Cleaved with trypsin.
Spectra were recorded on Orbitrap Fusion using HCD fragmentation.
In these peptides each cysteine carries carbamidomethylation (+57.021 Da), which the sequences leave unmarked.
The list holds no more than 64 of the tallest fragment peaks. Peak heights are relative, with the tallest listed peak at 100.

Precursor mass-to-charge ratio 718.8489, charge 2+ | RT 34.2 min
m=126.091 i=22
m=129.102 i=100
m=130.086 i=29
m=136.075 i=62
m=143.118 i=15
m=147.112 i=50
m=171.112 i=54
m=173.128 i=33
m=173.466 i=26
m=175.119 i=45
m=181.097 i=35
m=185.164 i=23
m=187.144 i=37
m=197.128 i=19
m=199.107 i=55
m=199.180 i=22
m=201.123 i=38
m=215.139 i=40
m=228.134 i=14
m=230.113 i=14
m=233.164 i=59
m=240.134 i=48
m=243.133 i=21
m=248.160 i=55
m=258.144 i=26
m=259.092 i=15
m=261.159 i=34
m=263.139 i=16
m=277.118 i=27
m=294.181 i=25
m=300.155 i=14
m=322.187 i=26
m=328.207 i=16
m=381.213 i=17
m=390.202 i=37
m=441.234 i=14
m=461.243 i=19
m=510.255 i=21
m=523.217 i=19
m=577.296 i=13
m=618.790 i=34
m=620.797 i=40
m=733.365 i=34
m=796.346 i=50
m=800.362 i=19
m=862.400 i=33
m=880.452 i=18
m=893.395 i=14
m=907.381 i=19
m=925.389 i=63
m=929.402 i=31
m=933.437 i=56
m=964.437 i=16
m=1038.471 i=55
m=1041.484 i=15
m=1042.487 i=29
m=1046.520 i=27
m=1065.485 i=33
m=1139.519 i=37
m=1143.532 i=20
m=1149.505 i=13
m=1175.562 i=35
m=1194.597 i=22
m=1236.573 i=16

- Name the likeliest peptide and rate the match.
  LSPTIEGNDFDTK [99%]

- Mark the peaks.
  y1-H2O 129.102, y1-NH3 130.086, y1 147.112, a2 173.128, b2 201.123, y2 248.160, int(IEG) 300.155, b4-H2O 381.213, int(PTIE) 441.234, y4 510.255, y11++ 618.790, y7 796.346, y8-H2O 907.381, y8 925.389, y9 1038.471, y10 1139.519, y11 1236.573

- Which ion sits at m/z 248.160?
  m/z 248.160: y2, the last 2 residues (TK), charge 1+.

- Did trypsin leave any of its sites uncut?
  Missed cleavages: none.

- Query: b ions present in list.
  b2.

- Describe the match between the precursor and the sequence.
  We calculate m/z 718.8488, so the error is +0.1 ppm.